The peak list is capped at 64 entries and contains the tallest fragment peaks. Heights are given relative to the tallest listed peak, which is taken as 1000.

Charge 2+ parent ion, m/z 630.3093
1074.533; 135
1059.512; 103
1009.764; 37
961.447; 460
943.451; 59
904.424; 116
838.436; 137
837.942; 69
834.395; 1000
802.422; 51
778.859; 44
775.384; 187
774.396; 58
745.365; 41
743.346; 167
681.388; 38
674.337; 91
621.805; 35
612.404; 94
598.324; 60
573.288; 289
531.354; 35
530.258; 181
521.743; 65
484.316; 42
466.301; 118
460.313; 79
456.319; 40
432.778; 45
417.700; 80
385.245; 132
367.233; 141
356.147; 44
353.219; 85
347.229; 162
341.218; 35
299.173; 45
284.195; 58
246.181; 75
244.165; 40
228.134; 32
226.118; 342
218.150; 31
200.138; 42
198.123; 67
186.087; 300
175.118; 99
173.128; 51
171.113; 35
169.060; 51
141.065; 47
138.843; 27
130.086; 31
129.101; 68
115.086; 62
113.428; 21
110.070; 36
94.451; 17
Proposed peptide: ANLGETTPEEAK
Estimated confidence: confident
Modifications: none
Precursor error: -0.1 ppm
Matched intensity: 31%
Bond coverage: 7 of 11
Organism: Toxoplasma gondii
Measured neutral mass: 1258.604 Da
What each peak is:
y9 961.447
b2 186.087
y5 573.288
y7 775.384
y10 1074.533
y8 904.424
y6 674.337
y1-H2O 129.101
b2-NH3 169.060
b3 299.173
int PEE 356.147
y2-H2O 200.138
prec-NH3^2 621.805
y2 218.150
y1-NH3 130.086

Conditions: Derived from Toxoplasma gondii ME49. Recorded for this sample: strain: ME49; extract: in-gel tryptic digest. enzyme=trypsin. MS instrument: Orbitrap Eclipse.